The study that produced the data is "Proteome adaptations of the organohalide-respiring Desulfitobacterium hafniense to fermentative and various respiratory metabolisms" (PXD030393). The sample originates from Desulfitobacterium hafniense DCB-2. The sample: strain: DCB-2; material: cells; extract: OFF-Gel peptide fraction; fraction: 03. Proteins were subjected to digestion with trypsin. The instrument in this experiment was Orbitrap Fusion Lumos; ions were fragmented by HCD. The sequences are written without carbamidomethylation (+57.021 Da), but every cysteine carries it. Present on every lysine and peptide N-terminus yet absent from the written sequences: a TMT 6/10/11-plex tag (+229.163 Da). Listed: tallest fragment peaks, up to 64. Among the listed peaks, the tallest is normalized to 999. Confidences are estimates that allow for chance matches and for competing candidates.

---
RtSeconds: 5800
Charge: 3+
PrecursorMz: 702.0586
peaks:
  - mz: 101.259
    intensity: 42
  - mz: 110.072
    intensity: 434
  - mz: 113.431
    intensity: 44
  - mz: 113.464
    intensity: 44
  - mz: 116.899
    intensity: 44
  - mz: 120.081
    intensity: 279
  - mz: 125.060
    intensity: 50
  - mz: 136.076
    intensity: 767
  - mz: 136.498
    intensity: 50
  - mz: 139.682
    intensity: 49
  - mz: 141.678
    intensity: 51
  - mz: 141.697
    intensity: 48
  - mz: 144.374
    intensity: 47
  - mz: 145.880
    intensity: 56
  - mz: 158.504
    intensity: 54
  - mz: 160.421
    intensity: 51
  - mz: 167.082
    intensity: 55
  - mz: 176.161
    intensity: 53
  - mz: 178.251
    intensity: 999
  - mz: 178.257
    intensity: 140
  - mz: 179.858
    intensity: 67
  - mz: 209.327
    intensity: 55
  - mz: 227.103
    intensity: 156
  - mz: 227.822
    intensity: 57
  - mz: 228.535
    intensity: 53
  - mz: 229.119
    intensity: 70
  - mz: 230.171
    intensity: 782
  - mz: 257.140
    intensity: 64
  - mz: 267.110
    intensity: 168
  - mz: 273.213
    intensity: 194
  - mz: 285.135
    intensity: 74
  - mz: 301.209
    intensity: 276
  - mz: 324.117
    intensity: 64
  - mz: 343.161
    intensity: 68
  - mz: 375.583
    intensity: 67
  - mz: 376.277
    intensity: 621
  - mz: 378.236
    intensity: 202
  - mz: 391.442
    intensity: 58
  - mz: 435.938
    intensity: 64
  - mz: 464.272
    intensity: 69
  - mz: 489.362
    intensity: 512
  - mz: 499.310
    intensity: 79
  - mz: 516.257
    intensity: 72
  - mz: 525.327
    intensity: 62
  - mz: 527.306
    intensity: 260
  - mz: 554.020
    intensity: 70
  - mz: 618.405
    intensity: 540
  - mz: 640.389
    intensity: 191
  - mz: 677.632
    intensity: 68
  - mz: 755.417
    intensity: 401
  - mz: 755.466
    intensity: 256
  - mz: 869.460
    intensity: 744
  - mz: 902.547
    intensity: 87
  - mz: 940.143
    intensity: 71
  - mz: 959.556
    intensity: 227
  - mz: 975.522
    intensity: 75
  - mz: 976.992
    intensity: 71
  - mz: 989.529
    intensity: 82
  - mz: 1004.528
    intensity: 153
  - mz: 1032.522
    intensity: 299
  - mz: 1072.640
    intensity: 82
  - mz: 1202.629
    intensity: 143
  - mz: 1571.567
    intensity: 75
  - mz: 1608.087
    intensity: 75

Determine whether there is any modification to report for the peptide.
Affirmative: deamidation on Q3.

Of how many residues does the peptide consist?
Residue count: 14.

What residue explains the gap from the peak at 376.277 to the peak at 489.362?
The residue mass of leucine or isoleucine (L/I) is 113.084, which matches the gap of 113.085.

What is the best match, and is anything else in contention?
* APQ(+0.98)IDNYLGFHEIK, probability 0.98

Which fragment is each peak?
230.171  cleaved tag
136.076  immonium Y
869.460  b_6
376.277  y_1
618.405  y_3
489.362  y_2
110.072  immonium H
755.417  b_5
1032.522  b_7
120.081  immonium F
301.209  b_1
527.306  b_3
755.466  y_4
959.556  y_6
378.236  y_4 2+
273.213  a_1
640.389  b_4
267.110  internal HE
227.103  internal PQ(+0.98)
1004.528  a_7
1202.629  b_9
1072.640  y_7
499.310  a_3
285.135  internal FH
229.119  internal ID
343.161  internal IDN
257.140  internal FH-CO